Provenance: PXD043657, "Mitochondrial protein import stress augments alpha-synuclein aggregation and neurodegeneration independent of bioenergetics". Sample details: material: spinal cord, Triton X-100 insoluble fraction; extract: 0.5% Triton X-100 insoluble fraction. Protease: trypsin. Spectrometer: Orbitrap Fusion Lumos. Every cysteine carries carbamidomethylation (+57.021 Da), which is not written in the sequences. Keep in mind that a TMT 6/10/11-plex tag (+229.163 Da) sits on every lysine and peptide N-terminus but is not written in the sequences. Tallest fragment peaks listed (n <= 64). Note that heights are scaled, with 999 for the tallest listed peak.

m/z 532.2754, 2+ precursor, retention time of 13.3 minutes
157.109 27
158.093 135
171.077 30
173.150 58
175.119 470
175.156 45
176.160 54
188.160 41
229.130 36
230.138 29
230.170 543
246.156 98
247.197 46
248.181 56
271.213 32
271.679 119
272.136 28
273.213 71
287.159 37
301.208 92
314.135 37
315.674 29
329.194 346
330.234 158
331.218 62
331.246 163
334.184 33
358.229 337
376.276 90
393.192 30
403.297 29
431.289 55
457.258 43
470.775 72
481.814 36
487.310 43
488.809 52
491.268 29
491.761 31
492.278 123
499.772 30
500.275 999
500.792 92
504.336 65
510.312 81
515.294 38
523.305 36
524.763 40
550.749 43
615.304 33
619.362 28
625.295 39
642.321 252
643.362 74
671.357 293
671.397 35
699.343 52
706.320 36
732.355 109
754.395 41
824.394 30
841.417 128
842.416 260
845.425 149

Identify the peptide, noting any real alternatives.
{"QPTDM[+15.9949]AR": 0.95}

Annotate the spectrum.
157.109 (y1-H2O); 158.093 (y1-NH3); 175.119 (y1); 229.130 (y2-NH3); 230.170 (intact tag); 246.156 (y2); 314.135 (int PTD); 329.194 (y3-CH4SO); 330.234 (a1); 358.229 (b1); 393.192 (y3); 500.275 (prec-CH4SO²⁺); 642.321 (y6-CH4SO); 643.362 (a4); 671.357 (b4); 706.320 (y6); 754.395 (b5-CH4SO)

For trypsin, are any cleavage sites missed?
No, none.